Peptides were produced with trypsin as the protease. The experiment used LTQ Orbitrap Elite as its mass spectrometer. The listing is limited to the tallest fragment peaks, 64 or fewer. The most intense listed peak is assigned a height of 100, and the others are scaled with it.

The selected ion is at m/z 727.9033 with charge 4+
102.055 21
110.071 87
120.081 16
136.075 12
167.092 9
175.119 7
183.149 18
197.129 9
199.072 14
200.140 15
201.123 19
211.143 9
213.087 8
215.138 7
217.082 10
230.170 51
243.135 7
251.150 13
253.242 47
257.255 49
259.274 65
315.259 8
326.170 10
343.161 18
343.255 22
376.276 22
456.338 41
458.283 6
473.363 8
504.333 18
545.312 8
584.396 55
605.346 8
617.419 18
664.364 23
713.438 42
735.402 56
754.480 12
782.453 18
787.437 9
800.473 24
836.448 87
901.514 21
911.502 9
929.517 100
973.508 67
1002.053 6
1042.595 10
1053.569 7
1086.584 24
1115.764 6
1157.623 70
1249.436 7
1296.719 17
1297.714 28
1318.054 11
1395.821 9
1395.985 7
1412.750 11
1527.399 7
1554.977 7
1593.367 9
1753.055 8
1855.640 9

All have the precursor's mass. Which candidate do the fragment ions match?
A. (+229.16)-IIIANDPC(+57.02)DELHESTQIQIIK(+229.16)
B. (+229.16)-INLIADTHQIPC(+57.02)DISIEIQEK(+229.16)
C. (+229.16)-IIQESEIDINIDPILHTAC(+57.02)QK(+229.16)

(+229.16)-IIQESEIDINIDPILHTAC(+57.02)QK(+229.16), labeled C.

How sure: 99%
Assignments:
929.517 b6
110.071 H immonium
836.448 y5
1157.623 b8
973.508 y6
735.402 y4
584.396 b3
230.170 intact tag
713.438 b4
456.338 b2
800.473 b5
1086.584 y7
664.364 y3
376.276 y1
343.255 b1
901.514 a6
102.055 E immonium
183.149 int PI-CO
504.333 y2
782.453 b5-H2O
343.161 int DIN
1296.719 y9
199.072 int ES-H2O
251.150 int LH
326.170 int IDP
1042.595 b7
217.082 int ES
211.143 int PI
911.502 b6-H2O
213.087 int DP
315.259 a1
243.135 int EI
215.138 int EI-CO